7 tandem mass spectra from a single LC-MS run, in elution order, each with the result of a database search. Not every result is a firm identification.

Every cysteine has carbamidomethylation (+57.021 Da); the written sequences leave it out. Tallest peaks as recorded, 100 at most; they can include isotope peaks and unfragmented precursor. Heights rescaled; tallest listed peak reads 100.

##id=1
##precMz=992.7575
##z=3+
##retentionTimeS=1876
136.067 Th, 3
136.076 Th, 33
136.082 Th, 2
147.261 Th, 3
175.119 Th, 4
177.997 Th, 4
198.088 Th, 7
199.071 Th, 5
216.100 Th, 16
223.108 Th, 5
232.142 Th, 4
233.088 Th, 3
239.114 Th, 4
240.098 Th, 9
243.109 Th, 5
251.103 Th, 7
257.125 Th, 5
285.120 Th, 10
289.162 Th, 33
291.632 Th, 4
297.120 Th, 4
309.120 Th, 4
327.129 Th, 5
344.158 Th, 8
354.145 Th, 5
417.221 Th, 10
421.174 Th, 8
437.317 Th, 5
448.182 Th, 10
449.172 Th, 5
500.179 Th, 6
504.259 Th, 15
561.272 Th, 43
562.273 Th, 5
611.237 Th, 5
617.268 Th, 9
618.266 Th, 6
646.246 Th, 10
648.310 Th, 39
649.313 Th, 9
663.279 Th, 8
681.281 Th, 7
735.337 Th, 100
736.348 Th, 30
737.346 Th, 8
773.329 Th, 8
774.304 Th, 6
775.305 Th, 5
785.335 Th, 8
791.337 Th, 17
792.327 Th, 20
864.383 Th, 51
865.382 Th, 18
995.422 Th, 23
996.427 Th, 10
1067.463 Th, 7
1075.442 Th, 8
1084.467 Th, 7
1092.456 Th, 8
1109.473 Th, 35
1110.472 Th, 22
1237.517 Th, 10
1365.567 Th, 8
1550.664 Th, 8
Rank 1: QSSYSQQPYNNQGQQQNMESSGSQGGR via the M+1 peak - 0.80
What each peak is: 735.337 [y_8] | 864.383 [y_9] | 561.272 [y_6] | 648.310 [y_7] | 1109.473 [y_11] | 289.162 [y_3] | 136.076 [imm. Y] | 995.422 [y_10] | 1110.472 [y_11 13C] | 792.327 [b_7-NH3] | 865.382 [y_9 13C] | 791.337 [b_7-H2O] | 216.100 [b_2] | 504.259 [y_5] | 417.221 [y_4] | 448.182 [b_4-H2O] | 285.120 [b_3-H2O] | 1237.517 [y_12] | 996.427 [y_10 13C] | 617.268 [internal PYNNQ] | 649.313 [y_7 13C] | 344.158 [internal SQQ] | 1365.567 [y_13] | 663.279 [b_6-H2O] | 1550.664 [y_15] | 1092.456 [y_11-NH3] | 1075.442 [y_20-NH3²⁺] | 198.088 [b_2-H2O] | 251.103 [internal SY] | 681.281 [b_6] | 618.266 [internal PYNNQ 13C] | 257.125 [internal QQ] | 243.109 [internal NQ] | 223.108 [internal SY-CO] | 562.273 [y_6 13C] | 449.172 [b_4-NH3] | 199.071 [b_2-NH3] | 175.119 [y_1] | 232.142 [y_2]

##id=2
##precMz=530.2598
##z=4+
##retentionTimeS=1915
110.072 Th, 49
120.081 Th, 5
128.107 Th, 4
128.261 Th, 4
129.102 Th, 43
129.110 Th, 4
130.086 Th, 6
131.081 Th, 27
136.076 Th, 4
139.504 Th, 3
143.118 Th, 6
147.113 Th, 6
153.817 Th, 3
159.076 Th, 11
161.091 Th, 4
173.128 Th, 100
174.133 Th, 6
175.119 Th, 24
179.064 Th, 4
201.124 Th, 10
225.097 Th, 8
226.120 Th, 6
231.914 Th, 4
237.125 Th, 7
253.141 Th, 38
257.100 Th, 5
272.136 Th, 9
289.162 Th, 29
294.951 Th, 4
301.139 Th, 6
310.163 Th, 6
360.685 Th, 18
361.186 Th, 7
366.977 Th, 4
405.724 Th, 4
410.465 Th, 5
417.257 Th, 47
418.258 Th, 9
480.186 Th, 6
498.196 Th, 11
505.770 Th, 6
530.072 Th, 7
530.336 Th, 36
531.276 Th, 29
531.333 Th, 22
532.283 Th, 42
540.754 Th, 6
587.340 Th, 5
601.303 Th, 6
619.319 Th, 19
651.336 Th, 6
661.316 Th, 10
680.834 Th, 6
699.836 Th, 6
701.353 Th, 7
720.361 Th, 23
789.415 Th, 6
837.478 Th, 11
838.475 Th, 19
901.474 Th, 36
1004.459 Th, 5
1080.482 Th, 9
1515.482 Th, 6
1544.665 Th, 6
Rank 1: SLM[Oxidation]FRLHHSASDTSDKNR - 0.99
What each peak is: 173.128 [a_2] | 110.072 [imm. H] | 417.257 [y_3] | 532.283 [y_4] | 901.474 [b_7] | 289.162 [y_2] | 131.081 [internal SA-CO] | 175.119 [y_1] | 720.361 [y_6] | 619.319 [y_5] | 360.685 [y_6²⁺] | 159.076 [internal SA] | 837.478 [b_7-CH4SO] | 201.124 [b_2] | 272.136 [y_2-NH3] | 418.258 [y_3 13C] | 1080.482 [y_10] | 225.097 [internal HS] | 361.186 [y_6²⁺ 13C] | 601.303 [y_5-H2O] | 540.754 [y_10²⁺] | 651.336 [b_5] | 699.836 [b_12²⁺] | 174.133 [a_2 13C] | 310.163 [y_5²⁺] | 120.081 [imm. F]

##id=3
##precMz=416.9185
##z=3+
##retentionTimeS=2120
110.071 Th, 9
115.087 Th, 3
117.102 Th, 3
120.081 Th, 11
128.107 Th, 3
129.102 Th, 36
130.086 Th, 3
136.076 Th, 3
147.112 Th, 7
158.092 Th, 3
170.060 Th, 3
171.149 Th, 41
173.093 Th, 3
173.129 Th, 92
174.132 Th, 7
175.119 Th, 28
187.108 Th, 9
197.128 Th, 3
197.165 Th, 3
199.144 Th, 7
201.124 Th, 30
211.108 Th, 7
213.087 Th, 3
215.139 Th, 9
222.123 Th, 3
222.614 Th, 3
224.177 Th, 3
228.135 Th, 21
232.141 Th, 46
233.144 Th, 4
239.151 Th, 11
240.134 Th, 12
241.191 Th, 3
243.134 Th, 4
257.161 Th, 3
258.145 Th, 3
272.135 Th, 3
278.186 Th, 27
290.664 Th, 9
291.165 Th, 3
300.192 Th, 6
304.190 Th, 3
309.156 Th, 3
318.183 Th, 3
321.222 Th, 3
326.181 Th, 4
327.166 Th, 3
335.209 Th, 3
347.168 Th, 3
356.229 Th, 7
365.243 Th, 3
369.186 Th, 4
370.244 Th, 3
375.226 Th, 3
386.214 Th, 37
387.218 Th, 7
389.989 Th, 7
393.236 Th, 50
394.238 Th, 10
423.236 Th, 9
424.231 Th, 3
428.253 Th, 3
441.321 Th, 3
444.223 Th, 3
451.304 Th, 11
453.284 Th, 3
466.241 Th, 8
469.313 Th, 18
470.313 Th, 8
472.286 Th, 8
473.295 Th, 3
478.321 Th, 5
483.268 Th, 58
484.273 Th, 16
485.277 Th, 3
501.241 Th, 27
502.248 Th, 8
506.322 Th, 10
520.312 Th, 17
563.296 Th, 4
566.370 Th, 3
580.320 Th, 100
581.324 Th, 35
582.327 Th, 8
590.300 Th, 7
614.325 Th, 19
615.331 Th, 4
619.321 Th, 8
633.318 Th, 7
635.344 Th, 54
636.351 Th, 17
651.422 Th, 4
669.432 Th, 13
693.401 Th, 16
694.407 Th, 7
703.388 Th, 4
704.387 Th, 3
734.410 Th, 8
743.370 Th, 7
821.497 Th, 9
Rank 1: SLVQKLPPPNR - 0.99
What each peak is: 580.320 [y_5] | 173.129 [a_2] | 483.268 [y_4] | 386.214 [y_3] | 581.324 [y_5 13C] | 201.124 [b_2] | 175.119 [y_1] | 469.313 [internal LVQK] | 484.273 [y_4 13C] | 693.401 [y_6] | 669.432 [b_6] | 821.497 [y_7] | 290.664 [y_5²⁺] | 582.327 [y_5 13C2] | 466.241 [y_4-NH3] | 472.286 [b_9-NH3²⁺] | 470.313 [internal LVQK 13C] | 387.218 [y_3 13C] | 174.132 [a_2 13C] | 694.407 [y_6 13C] | 356.229 [internal VQK] | 300.192 [b_3] | 651.422 [b_6-H2O] | 563.296 [y_5-NH3] | 369.186 [y_3-NH3] | 291.165 [y_5²⁺ 13C] | 485.277 [y_4 13C2] | 309.156 [internal PPN] | 428.253 [b_4] | 370.244 [internal QKL] | 158.092 [y_1-NH3] | 272.135 [y_2-NH3]

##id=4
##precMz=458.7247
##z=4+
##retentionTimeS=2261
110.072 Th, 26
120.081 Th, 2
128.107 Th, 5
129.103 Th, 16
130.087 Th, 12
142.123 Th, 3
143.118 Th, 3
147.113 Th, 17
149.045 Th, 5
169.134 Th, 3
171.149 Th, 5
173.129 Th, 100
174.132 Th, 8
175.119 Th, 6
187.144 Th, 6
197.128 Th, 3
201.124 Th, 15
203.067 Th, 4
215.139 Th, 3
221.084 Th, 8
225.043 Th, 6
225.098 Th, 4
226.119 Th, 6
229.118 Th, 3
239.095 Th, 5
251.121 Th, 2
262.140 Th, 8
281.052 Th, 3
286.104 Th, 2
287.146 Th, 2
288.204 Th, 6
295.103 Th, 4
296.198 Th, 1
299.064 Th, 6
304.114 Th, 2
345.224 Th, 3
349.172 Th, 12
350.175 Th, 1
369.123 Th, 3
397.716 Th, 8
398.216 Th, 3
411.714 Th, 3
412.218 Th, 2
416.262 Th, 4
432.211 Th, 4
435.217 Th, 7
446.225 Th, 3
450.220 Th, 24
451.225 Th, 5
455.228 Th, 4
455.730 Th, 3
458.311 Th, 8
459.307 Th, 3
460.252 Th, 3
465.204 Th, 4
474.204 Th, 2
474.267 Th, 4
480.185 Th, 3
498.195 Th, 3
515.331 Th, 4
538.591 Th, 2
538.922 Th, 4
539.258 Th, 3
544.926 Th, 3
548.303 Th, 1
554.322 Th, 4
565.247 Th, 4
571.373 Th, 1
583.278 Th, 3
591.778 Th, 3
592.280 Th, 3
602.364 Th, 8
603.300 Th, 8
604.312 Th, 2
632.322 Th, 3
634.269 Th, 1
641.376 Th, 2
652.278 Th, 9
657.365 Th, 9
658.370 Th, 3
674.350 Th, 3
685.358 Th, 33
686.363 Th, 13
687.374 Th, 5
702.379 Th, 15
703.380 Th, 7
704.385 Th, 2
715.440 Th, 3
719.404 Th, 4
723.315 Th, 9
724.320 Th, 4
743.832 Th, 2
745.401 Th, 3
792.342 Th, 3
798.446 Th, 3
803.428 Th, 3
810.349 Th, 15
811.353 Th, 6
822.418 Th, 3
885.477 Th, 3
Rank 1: SLMFRLHHSASDTSDK - 0.99
What each peak is: 173.129 [a_2] | 110.072 [imm. H] | 450.220 [y_4] | 147.113 [y_1] | 129.103 [y_1-H2O] | 201.124 [b_2] | 810.349 [y_8] | 130.087 [y_1-NH3] | 349.172 [y_3] | 723.315 [y_7] | 652.278 [y_6] | 174.132 [a_2 13C] | 262.140 [y_2] | 435.217 [internal MFR] | 811.353 [y_8 13C] | 451.225 [y_4 13C] | 225.098 [internal HS] | 554.322 [internal FRLH] | 465.204 [y_9-H2O²⁺] | 724.320 [y_7 13C] | 565.247 [y_5] | 432.211 [y_4-H2O] | 203.067 [internal SD] | 792.342 [y_8-H2O] | 885.477 [b_7] | 120.081 [imm. F] | 286.104 [internal SDT-H2O] | 304.114 [internal SDT] | 474.204 [y_9²⁺] | 548.303 [internal LMFR] | 350.175 [y_3 13C] | 634.269 [y_6-H2O]

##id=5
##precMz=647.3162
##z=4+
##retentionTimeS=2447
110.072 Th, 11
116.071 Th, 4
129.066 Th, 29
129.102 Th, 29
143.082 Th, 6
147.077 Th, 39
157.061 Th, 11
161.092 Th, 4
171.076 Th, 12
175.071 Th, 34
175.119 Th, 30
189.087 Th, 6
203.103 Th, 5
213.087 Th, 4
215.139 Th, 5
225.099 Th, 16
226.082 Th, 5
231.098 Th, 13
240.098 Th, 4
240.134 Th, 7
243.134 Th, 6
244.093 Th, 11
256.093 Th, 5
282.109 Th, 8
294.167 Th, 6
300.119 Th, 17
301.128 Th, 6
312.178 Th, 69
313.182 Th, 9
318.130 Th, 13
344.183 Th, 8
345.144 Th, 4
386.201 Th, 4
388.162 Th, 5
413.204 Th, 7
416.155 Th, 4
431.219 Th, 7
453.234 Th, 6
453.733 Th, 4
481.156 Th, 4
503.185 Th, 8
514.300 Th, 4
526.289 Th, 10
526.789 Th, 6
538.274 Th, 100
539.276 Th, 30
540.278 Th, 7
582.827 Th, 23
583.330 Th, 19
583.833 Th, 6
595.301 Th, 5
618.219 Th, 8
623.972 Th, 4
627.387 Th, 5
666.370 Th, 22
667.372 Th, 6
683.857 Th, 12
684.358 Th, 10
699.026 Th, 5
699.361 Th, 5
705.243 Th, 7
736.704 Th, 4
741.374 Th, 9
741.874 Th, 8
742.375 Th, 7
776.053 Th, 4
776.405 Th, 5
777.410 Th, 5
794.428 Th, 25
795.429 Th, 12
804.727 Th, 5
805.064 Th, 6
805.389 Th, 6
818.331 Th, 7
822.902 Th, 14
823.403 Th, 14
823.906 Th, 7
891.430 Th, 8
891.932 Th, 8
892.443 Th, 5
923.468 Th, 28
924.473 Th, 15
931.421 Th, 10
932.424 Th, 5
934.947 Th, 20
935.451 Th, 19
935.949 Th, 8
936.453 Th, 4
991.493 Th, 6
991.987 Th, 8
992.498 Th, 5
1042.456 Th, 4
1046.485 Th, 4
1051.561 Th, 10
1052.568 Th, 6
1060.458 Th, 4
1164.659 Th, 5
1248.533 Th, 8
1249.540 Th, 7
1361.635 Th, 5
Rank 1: SSSTELLSHYDSDIKEQKPEHR - 0.99
What each peak is: 538.274 [y_4] | 312.178 [y_2] | 147.077 [a_2] | 175.071 [b_2] | 539.276 [y_4 13C] | 175.119 [y_1] | 923.468 [y_7] | 794.428 [y_6] | 582.827 [y_9²⁺] | 666.370 [y_5] | 934.947 [y_15²⁺] | 583.330 [y_9²⁺ 13C] | 935.451 [y_15²⁺ 13C] | 300.119 [internal STE-H2O] | 225.099 [internal SH] | 924.473 [y_7 13C] | 822.902 [y_13²⁺] | 823.403 [y_13²⁺ 13C] | 318.130 [internal STE] | 231.098 [internal TE] | 795.429 [y_6 13C] | 171.076 [internal ST-H2O] | 683.857 [y_11²⁺] | 110.072 [imm. H] | 244.093 [b_3-H2O] | 157.061 [b_2-H2O] | 1051.561 [y_8] | 684.358 [y_11²⁺ 13C] | 526.289 [y_8²⁺] | 313.182 [y_2 13C] | 741.374 [y_12²⁺] | 935.949 [y_15²⁺ 13C2] | 344.183 [internal TEL] | 891.932 [y_14²⁺ 13C] | 741.874 [y_12²⁺ 13C] | 991.987 [y_16²⁺ 13C] | 891.430 [y_14²⁺] | 540.278 [y_4 13C2] | 742.375 [y_12²⁺ 13C2] | 823.906 [y_13²⁺ 13C2] | 453.234 [y_7-H2O²⁺] | 294.167 [y_2-H2O] | 243.134 [internal EL] | 526.789 [y_8²⁺ 13C] | 583.833 [y_9²⁺ 13C2] | 301.128 [internal HY] | 667.372 [y_5 13C] | 991.493 [y_16²⁺] | 189.087 [internal ST] | 1052.568 [y_8 13C] | 388.162 [internal SHY] | 1164.659 [y_9] | 215.139 [internal EL-CO] | 777.410 [y_6-NH3] | 203.103 [internal TE-CO] | 699.026 [y_17³⁺] | 699.361 [y_17³⁺ 13C] | 514.300 [internal KEQK] | 345.144 [b_4-H2O] | 416.155 [internal HYD] | 453.733 [y_7-H2O²⁺ 13C] | 481.156 [internal YDSD] | 213.087 [internal TE-H2O] | 161.092 [internal ST-CO] | 936.453 [y_15²⁺ 13C3] | 386.201 [internal KEQ]

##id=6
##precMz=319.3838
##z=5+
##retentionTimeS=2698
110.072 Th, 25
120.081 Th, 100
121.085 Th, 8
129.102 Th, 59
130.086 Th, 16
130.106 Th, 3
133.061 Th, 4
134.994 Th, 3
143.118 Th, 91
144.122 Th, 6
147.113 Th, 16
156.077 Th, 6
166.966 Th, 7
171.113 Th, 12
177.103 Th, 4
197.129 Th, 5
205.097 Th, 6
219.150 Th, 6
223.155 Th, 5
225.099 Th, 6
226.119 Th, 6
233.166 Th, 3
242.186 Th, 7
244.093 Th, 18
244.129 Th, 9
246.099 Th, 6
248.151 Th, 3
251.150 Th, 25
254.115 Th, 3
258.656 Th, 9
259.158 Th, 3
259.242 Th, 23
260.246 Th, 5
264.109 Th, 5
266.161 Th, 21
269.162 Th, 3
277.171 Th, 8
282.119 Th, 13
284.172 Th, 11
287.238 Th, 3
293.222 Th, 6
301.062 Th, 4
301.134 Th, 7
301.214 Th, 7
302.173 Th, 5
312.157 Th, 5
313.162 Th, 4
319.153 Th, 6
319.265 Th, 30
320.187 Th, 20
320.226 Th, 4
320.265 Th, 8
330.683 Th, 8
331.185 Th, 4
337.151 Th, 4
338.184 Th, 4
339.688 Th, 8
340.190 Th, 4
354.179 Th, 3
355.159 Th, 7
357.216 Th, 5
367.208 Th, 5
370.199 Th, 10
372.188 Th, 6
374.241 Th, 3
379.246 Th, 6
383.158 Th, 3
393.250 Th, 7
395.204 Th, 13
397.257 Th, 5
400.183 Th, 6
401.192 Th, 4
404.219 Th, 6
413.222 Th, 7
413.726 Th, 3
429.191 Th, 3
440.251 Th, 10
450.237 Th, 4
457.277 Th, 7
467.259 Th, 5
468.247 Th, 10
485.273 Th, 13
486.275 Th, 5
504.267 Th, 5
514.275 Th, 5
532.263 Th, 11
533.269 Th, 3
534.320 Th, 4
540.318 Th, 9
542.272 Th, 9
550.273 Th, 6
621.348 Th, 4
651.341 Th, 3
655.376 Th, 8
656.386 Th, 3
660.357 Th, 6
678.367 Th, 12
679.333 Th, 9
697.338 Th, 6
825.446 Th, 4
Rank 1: GLIKDQIFGSHLHK - 0.99
What each peak is: 120.081 [imm. F] | 143.118 [a_2] | 129.102 [y_1-H2O] | 110.072 [imm. H] | 266.161 [y_2-H2O] | 147.113 [y_1] | 130.086 [y_1-NH3] | 282.119 [internal GSH] | 485.273 [internal IKDQ] | 395.204 [internal GSHL] | 171.113 [b_2] | 678.367 [y_6] | 284.172 [y_2] | 121.085 [imm. F 13C] | 655.376 [b_6] | 339.688 [y_6²⁺] | 330.683 [y_6-H2O²⁺] | 413.222 [y_7²⁺] | 144.122 [a_2 13C] | 379.246 [y_3-H2O] | 660.357 [y_6-H2O] | 404.219 [y_7-H2O²⁺] | 372.188 [internal KDQ] | 397.257 [y_3] | 486.275 [internal IKDQ 13C] | 357.216 [internal IKD] | 264.109 [internal GSH-H2O] | 302.173 [y_5-H2O²⁺] | 338.184 [internal SHL] | 621.348 [y_5] | 534.320 [y_4] | 340.190 [y_6²⁺ 13C] | 331.185 [y_6-H2O²⁺ 13C] | 825.446 [y_7] | 130.106 [y_1-H2O 13C] | 413.726 [y_7²⁺ 13C] | 429.191 [internal FGSH]

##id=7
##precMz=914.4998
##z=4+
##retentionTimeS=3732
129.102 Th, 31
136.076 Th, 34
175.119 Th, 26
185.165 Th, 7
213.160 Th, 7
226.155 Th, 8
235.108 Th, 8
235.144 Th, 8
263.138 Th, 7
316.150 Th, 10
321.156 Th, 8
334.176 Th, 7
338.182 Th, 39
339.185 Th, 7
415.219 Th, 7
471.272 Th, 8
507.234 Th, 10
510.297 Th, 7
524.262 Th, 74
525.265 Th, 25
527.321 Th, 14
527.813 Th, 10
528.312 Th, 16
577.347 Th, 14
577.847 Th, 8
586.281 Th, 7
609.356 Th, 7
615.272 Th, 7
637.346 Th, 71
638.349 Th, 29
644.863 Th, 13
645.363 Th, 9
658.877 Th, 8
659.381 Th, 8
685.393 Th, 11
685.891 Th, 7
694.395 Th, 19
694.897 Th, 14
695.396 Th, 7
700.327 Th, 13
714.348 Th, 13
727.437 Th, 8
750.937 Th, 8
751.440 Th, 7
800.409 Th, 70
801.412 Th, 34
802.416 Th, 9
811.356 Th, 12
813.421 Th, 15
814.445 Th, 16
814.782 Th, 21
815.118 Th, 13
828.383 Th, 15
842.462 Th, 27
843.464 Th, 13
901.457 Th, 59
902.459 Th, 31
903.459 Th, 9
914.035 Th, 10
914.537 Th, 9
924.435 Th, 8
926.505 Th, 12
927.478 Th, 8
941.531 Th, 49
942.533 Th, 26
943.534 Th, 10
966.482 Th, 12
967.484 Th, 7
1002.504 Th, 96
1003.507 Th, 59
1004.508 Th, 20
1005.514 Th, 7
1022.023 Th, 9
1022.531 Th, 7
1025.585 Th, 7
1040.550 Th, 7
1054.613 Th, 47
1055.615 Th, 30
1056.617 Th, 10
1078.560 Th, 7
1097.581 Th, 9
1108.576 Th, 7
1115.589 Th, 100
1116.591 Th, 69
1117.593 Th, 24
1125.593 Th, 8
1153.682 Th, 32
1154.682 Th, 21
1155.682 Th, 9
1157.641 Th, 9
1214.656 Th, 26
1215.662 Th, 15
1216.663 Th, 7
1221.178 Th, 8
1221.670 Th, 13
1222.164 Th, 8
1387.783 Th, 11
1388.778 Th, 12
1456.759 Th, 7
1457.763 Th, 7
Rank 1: KPTTVSIDVIVYAILNVDEKNQVLTTYIWYR - 0.99
What each peak is: 1115.589 [y_8] | 1002.504 [y_7] | 524.262 [y_3] | 637.346 [y_4] | 800.409 [y_5] | 1116.591 [y_8 13C] | 901.457 [y_6] | 1003.507 [y_7 13C] | 941.531 [b_9] | 1054.613 [b_10] | 338.182 [y_2] | 136.076 [imm. Y] | 801.412 [y_5 13C] | 1153.682 [b_11] | 902.459 [y_6 13C] | 1055.615 [b_10 13C] | 638.349 [y_4 13C] | 842.462 [b_8] | 942.533 [b_9 13C] | 1214.656 [y_9] | 175.119 [y_1] | 525.265 [y_3 13C] | 1117.593 [y_8 13C2] | 814.782 [b_22³⁺ 13C] | 1154.682 [b_11 13C] | 1004.508 [y_7 13C2] | 694.395 [b_13²⁺] | 814.445 [b_22³⁺] | 1215.662 [y_9 13C] | 527.321 [b_5] | 694.897 [b_13²⁺ 13C] | 577.347 [b_11²⁺] | 815.118 [b_22³⁺ 13C2] | 1221.670 [b_22²⁺ 13C] | 843.464 [b_8 13C] | 1388.778 [b_13 13C] | 685.393 [b_13-H2O²⁺] | 1387.783 [b_13] | 527.813 [b_10²⁺] | 316.150 [internal SID] | 1056.617 [b_10 13C2] | 943.534 [b_9 13C2] | 507.234 [y_3-NH3] | 802.416 [y_5 13C2] | 1097.581 [y_8-H2O] | 903.459 [y_6 13C2] | 1155.682 [b_11 13C2] | 1222.164 [b_22²⁺ 13C2] | 659.381 [b_12²⁺ 13C] | 1125.593 [y_18-H2O²⁺] | 321.156 [y_2-NH3] | 226.155 [b_2] | 727.437 [b_7] | 471.272 [b_9²⁺] | 1221.178 [b_22²⁺] | 750.937 [b_14²⁺] | 235.108 [internal YA] | 577.847 [b_11²⁺ 13C] | 235.144 [internal VY-CO] | 658.877 [b_12²⁺] | 1005.514 [y_7 13C3] | 185.165 [internal VI-CO] | 1457.763 [y_11 13C] | 685.891 [b_13-H2O²⁺ 13C] | 695.396 [b_13²⁺ 13C2] | 751.440 [b_14²⁺ 13C] | 415.219 [internal VSID] | 213.160 [internal VI] | 1216.663 [y_9 13C2] | 263.138 [internal VY] | 510.297 [b_5-NH3] | 1456.759 [y_11] | 339.185 [y_2 13C] | 334.176 [internal VYA]

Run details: Sample organism: Homo sapiens. The protein sample was treated with trypsin for digestion. The method of fragmentation was HCD.